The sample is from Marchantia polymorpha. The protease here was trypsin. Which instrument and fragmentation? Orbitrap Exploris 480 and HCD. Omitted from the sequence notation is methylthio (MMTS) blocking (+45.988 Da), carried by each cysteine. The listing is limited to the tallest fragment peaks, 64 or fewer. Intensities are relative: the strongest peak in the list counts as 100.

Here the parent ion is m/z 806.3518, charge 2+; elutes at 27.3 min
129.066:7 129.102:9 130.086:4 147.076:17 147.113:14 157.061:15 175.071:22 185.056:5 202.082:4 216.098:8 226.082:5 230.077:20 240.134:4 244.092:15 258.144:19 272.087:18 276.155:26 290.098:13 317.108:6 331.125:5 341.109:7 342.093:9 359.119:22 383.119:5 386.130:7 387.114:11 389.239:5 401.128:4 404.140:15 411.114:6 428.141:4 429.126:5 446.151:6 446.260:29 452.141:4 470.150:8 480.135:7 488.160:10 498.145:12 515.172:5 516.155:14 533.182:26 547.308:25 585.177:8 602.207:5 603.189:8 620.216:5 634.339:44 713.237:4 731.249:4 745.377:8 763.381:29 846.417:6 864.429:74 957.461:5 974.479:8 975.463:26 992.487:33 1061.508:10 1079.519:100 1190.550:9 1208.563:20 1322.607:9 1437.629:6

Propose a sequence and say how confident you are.
SSDNESQTESTGIEK (firm)

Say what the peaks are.
129.102 y1-H2O; 130.086 y1-NH3; 147.076 a2; 147.113 y1; 157.061 b2-H2O; 175.071 b2; 202.082 internal DN-CO; 216.098 internal SQ; 226.082 internal NE-H2O; 230.077 internal DN; 244.092 internal NE; 258.144 y2-H2O; 272.087 b3-H2O; 276.155 y2; 290.098 b3; 317.108 internal SDN; 331.125 internal NES; 341.109 internal DNE-H2O; 359.119 internal DNE; 386.130 b4-H2O; 387.114 b4-NH3; 389.239 y3; 404.140 b4; 446.151 internal SDNE; 446.260 y4; 515.172 b5-H2O; 516.155 b5-NH3; 533.182 b5; 547.308 y5; 602.207 b6-H2O; 603.189 b6-NH3; 620.216 b6; 634.339 y6; 731.249 b7-NH3; 745.377 y7-H2O; 763.381 y7; 846.417 y8-H2O; 864.429 y8; 974.479 y9-H2O; 975.463 y9-NH3; 992.487 y9; 1061.508 y10-H2O; 1079.519 y10; 1190.550 y11-H2O; 1208.563 y11; 1322.607 y12; 1437.629 y13

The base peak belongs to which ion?
That peak, m/z 1079.519, is y10: the last 10 residues (SQTESTGIEK), charge 1+.

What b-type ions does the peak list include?
b2, b3, b4, b5 and b6.

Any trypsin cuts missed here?
None were missed.

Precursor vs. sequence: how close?
A theoretical m/z of 806.3527 puts the error at -1.1 ppm.